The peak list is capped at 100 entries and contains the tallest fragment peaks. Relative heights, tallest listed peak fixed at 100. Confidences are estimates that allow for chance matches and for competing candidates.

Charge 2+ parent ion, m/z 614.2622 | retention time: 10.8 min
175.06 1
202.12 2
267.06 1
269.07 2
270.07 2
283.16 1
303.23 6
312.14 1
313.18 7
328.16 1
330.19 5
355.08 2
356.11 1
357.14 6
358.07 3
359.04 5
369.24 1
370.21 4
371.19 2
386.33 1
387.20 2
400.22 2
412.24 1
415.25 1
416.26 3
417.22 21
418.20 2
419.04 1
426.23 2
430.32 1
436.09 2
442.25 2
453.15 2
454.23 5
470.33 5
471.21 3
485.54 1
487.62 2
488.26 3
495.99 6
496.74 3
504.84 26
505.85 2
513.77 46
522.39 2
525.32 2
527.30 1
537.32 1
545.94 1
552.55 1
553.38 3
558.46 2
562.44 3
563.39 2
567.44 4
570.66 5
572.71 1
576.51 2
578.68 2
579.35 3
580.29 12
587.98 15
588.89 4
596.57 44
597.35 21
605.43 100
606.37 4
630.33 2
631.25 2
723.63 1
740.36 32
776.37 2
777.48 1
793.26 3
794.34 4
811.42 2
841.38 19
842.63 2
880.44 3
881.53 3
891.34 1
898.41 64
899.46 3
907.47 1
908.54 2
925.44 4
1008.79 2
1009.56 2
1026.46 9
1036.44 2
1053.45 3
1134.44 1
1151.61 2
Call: SNQGTC[+57.0215]YNQR, probability 99%
Modified residues: carbamidomethylation on C6
Elemental formula: C47H74N18O19S
Calculated mass: 1226.5098 Da
Precursor error: +0.0 ppm
Cleavages seen: 8 of 9
Source protein: DNA-directed RNA polymerase subunit beta (rpoB, P37870)
Precursor neutral mass: 1226.510 Da
Stretches of unproven order: S1-N2
Marked peaks: y2 (303.23), y3 (417.22), y4 (580.29), y5 (740.36), y6 (841.38), y7 (898.41), y8 (1026.46), y8(2+) (513.77), b2 (202.12), b3 (330.19), b4 (387.20), b5 (488.26), b7 (811.42), b8 (925.44), b9 (1053.45), y7-18 (880.44), y8-18(2+) (504.84), b3-17 (313.18), b4-17 (370.21), b5-18 (470.33), b6-18 (630.33), b6-17 (631.25), b7-18 (793.26), b7-17 (794.34), precursor-18(2+) (605.43), y3+i (418.20), y7+i (899.46)

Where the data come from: The sample originates from Bacillus subtilis subsp. subtilis str. 168. Sample details: strain: 168 trp+; material: cells; extract: trypsin digest; method: LTQ Orbitrap Elite, CID. Proteolytic enzyme: trypsin. The data were collected using CID fragmentation. Fragment masses are of low resolution, good to about 0.5 m/z.